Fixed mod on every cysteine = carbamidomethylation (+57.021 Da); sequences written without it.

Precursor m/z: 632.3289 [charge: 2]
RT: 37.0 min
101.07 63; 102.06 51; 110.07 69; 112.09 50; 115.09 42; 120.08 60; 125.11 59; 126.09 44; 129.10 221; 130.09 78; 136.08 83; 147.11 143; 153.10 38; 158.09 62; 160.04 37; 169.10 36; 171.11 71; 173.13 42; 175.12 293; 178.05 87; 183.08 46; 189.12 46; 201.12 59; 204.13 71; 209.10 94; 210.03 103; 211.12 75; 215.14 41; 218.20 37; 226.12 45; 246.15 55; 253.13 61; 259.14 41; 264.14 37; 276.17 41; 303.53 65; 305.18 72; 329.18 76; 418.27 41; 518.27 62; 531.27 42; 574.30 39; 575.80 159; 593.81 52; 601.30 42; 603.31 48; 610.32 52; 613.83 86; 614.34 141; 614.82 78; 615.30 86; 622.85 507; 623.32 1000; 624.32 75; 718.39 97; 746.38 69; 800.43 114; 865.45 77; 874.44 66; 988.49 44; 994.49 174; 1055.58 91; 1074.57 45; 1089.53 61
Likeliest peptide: (ac)-AREFSLQNTR (prob. 0.99)
Monoisotopic mass: 1262.6367 Da; Share of listed intensity explained: 49%; Backbone bonds with an ion: 8 of 9; Measured neutral mass: 1262.643 Da; Order taken from the database: S5-L6
Ion assignments: 623.32 is precursor-H2O 2+, 175.12 is y1, 994.49 is y8, 575.80 is y9 2+, 614.34 is y5-NH3, 718.39 is y6, 615.30 is b5-H2O, 865.45 is y7, 329.18 is int SLQ, 746.38 is b6, 874.44 is b7, 101.07 is imm(Q), 518.27 is y4, 158.09 is y1-NH3, 1089.53 is b9, 253.13 is b2-NH3, 120.08 is imm(F), 201.12 is int SL, 102.06 is imm(E), 112.09 is imm(R-NH3), 988.49 is b8, 173.13 is int SL-CO, 276.17 is y2, 259.14 is y2-NH3

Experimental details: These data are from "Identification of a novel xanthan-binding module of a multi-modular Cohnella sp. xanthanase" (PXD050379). Sample: Cohnella sp. Experimental condition: strain: 56 VKM B-36720; genome: JAZDQE000000000; material: culture supernatant (secretome); extract: in-gel tryptic digest. Digestion protease: trypsin. Precursors were fragmented using HCD; instrument: Q Exactive HF.